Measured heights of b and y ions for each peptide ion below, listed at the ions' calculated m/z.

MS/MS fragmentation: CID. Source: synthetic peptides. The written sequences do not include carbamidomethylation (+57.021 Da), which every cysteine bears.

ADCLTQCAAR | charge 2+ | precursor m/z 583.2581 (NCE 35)
175.119 7 y1
187.071 1 b2
246.156 18 y2
303.145 1 y5++
317.193 11 y3
347.102 29 b3
410.211 1 y7++
460.186 22 b4
477.224 48 y4
490.226 69 y8++
547.740 12 y9++
561.234 27 b5
605.282 47 y5
689.292 23 b6
706.330 100 y6
819.414 33 y7
849.323 7 b7
920.360 15 b8
979.445 5 y8
991.397 17 b9

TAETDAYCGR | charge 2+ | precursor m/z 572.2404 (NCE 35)
173.092 18 b2
175.119 1 y1
232.140 18 y2
302.135 24 b3
313.639 1 y5++
371.153 6 y6++
392.171 65 y3
403.182 20 b4
421.677 1 y7++
518.209 28 b5
521.717 7 y9++
555.234 95 y4
589.246 22 b6
626.271 58 y5
741.298 67 y6
752.310 18 b7
842.346 100 y7
912.340 10 b8
969.362 2 b9
971.389 82 y8
1042.426 1 y9

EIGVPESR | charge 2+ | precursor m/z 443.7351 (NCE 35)
175.119 1 y1
243.134 3 b2
244.627 2 y4++
262.151 1 y2
294.161 1 y5++
300.155 1 b3
322.672 1 y6++
379.214 1 y7++
391.194 1 y3
399.224 11 b4
488.246 100 y4
496.277 1 b5
587.315 1 y5
625.319 1 b6
644.336 9 y6
712.351 1 b7
757.420 1 y7